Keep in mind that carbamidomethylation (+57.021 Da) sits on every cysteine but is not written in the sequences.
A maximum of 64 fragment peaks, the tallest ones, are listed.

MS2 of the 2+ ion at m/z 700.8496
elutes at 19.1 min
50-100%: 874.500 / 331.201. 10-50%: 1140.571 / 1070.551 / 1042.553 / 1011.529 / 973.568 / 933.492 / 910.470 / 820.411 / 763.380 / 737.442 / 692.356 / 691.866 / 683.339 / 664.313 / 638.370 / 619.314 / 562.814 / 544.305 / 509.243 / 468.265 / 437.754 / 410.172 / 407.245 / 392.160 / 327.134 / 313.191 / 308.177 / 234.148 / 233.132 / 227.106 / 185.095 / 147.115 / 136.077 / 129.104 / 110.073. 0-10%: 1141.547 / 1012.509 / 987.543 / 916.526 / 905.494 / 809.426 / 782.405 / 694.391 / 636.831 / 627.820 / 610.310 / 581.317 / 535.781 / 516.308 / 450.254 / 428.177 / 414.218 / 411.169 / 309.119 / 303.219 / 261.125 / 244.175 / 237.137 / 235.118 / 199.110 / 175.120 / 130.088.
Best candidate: YPETTDIYDRK
ID confidence: very high
Runners-up: -
PTMs: none
Molecular formula: C62H93N15O22
Calculated monoisotopic mass: 1399.6620 Da
Intensity explained: 20%
Bonds covered: 9 of 10
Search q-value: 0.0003
Protein's organism: Homo sapiens
Observed mass: 1399.685 Da
Stretches of unproven order: Y8-D9
Matched peaks: y10++ (619.314), y1-H2O (129.104), y1 (147.115), Y immonium (136.077), y8 (1011.529), y9 (1140.571), y7 (910.470), a2 (233.132), b2 (261.125), y5 (694.391), y2 (303.219), y4 (581.317), y1-NH3 (130.088), y6 (809.426), y10-H2O++ (610.310)

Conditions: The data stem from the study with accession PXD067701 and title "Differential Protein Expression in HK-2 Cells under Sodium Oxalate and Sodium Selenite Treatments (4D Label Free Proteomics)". Sample source (organism): Homo sapiens. The sample: strain: HK-2; material: cells. The protein sample was treated with trypsin for digestion. Instrument and fragmentation method: Q Exactive, HCD.